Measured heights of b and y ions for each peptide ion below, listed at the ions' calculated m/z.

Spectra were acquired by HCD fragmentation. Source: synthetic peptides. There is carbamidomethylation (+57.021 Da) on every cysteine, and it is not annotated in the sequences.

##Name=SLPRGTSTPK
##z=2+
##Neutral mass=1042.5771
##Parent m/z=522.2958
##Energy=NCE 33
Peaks
147.113[12] <y1+>, 201.123[10] <b2+>, 244.166[89] <y2+>, 345.213[3] <y3+>, 400.717[2] <b8++>, 422.238[21] <y8++>,
454.277[3] <b4+>, 478.780[2] <y9++>, 590.314[3] <y6+>, 612.346[3] <b6+>, 699.378[10] <b7+>, 800.426[100] <b8+>,
843.468[27] <y8+>

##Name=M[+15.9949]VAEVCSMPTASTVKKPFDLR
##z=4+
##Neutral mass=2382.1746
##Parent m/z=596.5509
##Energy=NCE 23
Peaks
175.119[1] <y1+>, 247.111[3] <b2+>, 288.203[8] <y2+>, 318.148[2] <b3+>, 447.191[3] <b4+>, 487.280[26] <y13+++>,
530.961[2] <y14+++>, 546.259[6] <b5+>, 595.848[2] <y10++>, 613.315[4] <y16+++>, 646.338[3] <y17+++>, 647.351[3] <y5+>,
681.891[5] <y12++>, 699.334[3] <b19+++>, 706.290[2] <b6+>, 713.031[4] <y19+++>, 730.417[100] <y13++>, 746.054[1] <y20+++>,
793.322[15] <b7+>, 795.937[5] <y14++>, 839.453[9] <y15++>, 919.469[3] <y16++>, 924.362[3] <b8+>

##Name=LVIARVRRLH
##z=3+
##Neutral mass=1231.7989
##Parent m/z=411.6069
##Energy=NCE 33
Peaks
156.077[100] <y1+>, 213.160[19] <b2+>, 269.161[5] <y2+>, 425.262[10] <y3+>, 454.288[14] <y7++>, 482.830[33] <b8++>,
510.831[85] <y8++>, 560.365[63] <y9++>

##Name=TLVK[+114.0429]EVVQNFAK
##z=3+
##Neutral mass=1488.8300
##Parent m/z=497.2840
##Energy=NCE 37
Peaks
147.113[40] <y1+>, 183.113[6] <y3++>, 215.139[100] <b2+>, 218.150[39] <y2+>, 240.134[3] <y4++>, 314.207[8] <b3+>,
353.698[6] <y6++>, 365.218[37] <y3+>, 479.261[63] <y4+>, 556.345[8] <b4+>, 588.822[15] <y9++>, 607.320[82] <y5+>,
638.356[8] <y10++>, 685.388[11] <b5+>, 706.388[94] <y6+>, 784.456[13] <b6+>, 805.457[60] <y7+>, 934.499[77] <y8+>,
1176.637[5] <y9+>

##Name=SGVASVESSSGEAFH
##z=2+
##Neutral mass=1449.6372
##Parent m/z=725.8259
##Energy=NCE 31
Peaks
145.061[6] <b2+>, 156.077[85] <y1+>, 244.129[100] <b3+>, 303.145[26] <y2+>, 315.166[30] <b4+>, 374.182[26] <y3+>,
402.198[17] <b5+>, 501.267[4] <b6+>, 503.225[4] <y4+>, 560.246[17] <y5+>, 647.278[18] <y6+>, 734.310[25] <y7+>,
821.342[50] <y8+>, 950.385[68] <y9+>, 1049.453[29] <y10+>, 1136.485[46] <y11+>, 1207.523[19] <y12+>